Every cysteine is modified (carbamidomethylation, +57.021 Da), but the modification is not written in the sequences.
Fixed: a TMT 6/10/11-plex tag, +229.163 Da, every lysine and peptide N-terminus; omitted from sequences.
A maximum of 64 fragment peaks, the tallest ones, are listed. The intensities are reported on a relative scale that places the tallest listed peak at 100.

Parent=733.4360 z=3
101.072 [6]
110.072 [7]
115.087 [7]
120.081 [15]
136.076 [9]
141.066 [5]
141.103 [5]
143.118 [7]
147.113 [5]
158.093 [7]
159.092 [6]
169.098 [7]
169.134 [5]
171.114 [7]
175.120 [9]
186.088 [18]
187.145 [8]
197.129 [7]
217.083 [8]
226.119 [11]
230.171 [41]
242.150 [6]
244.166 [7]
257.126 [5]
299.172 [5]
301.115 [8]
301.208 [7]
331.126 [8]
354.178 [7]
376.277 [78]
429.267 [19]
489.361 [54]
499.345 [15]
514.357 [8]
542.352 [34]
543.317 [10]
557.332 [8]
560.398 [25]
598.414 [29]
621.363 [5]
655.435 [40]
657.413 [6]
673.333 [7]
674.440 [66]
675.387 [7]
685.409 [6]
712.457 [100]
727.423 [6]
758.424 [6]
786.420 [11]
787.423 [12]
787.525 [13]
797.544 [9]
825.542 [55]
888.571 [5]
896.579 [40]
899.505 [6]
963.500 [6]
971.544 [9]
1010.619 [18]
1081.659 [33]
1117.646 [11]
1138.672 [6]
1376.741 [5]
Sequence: AQILGLANAGGDTINAIK [firm, 99%]
Modified residues: only the fixed ones
Elemental formula: C91[13C]8H170N24[15N]2O29
Calculated mass: 2197.2836 Da
Matched intensity: 74%
Cleavages seen: 16 of 17
Protein: ABC transporter substrate-binding protein (H16_A3660, Q0K5K4)
Order taken from the database: G11-D12
Fragment annotation:
101.072 [6] (imm Q)
110.072 [7] (?)
115.087 [7] (?)
120.081 [15] (?)
136.076 [9] (?)
141.066 [5] (?)
141.103 [5] (?)
143.118 [7] (internal LG-CO)
147.113 [5] (?)
158.093 [7] (internal AN-CO)
159.092 [6] (?)
169.098 [7] (?)
169.134 [5] (?)
171.114 [7] (internal LG)
175.120 [9] (?)
186.088 [18] (internal AN)
187.145 [8] (?)
197.129 [7] (?)
217.083 [8] (internal DT)
226.119 [11] (?)
230.171 [41] (cleaved tag)
242.150 [6] (internal QI)
244.166 [7] (?)
257.126 [5] (internal ANA)
299.172 [5] (internal LAN)
301.115 [8] (internal AGGD)
301.208 [7] (b1)
331.126 [8] (internal GGDT)
354.178 [7] (?)
376.277 [78] (y1)
429.267 [19] (b2)
489.361 [54] (y2)
499.345 [15] (?)
514.357 [8] (a3)
542.352 [34] (b3)
543.317 [10] (?)
557.332 [8] (?)
560.398 [25] (y3)
598.414 [29] (?)
621.363 [5] (?)
655.435 [40] (b4)
657.413 [6] (y4-NH3)
673.333 [7] (?)
674.440 [66] (y4)
675.387 [7] (?)
685.409 [6] (?)
712.457 [100] (b5)
727.423 [6] (?)
758.424 [6] (?)
786.420 [11] (?)
787.423 [12] (?)
787.525 [13] (y5)
797.544 [9] (a6)
825.542 [55] (b6)
888.571 [5] (y6)
896.579 [40] (b7)
899.505 [6] (?)
963.500 [6] (?)
971.544 [9] (?)
1010.619 [18] (b8)
1081.659 [33] (b9)
1117.646 [11] (y9)
1138.672 [6] (b10)
1376.741 [5] (?)

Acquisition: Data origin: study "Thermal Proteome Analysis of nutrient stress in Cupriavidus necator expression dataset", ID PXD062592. The biological source of the sample is Cupriavidus necator H16. Sample conditions: strain: H16; material: cells. Proteolytic enzyme: trypsin. Instrument for these spectra: Q Exactive. Note that fragments of known charge are reported as if singly charged.